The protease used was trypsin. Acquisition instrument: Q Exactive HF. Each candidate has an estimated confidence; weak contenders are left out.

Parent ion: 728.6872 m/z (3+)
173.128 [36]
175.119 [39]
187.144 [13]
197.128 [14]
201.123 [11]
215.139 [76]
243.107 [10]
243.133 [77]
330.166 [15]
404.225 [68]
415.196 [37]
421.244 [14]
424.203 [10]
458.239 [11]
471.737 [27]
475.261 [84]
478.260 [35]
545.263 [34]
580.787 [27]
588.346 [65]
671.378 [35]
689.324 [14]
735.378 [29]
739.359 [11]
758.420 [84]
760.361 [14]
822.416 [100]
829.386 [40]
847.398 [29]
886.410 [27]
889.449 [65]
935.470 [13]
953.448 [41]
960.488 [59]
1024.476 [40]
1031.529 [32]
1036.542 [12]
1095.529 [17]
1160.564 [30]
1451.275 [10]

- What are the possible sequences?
  M[+15.9949]KDLNAASLEAAMSM[+15.9949]IAGTAR
Match confidence: 99%
Lower-ranked matches: none in contention

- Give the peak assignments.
  m/z 173.128: internal SL-CO
m/z 175.119: y1
m/z 201.123: internal SL
m/z 215.139: internal LE-CO
m/z 243.133: internal LE
m/z 330.166: internal SLE
m/z 404.225: y4
m/z 415.196: b8-H2O++
m/z 424.203: b8++
m/z 458.239: y5-NH3
m/z 471.737: b9-H2O++
m/z 475.261: y5
m/z 545.263: b10++
m/z 580.787: b11++
m/z 588.346: y6
m/z 671.378: y7-CH4SO
m/z 689.324: b6
m/z 735.378: y7
m/z 739.359: y15-H2O++
m/z 758.420: y8-CH4SO
m/z 760.361: b7
m/z 822.416: y8
m/z 829.386: b8-H2O
m/z 847.398: b8
m/z 889.449: y9-CH4SO
m/z 953.448: y9
m/z 960.488: b9
m/z 1024.476: y10
m/z 1031.529: y11-CH4SO
m/z 1095.529: y11
m/z 1160.564: b11

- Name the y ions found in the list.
  y1, y4, y5, y6, y7, y8, y9, y10 and y11.

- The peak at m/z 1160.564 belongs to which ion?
  Ion: b11. m/z: 1160.564. Corresponds to the first 11 residues (MKDLNAASLEA), charge 1+.

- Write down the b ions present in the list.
  b6, b7, b8, b9, b10 and b11.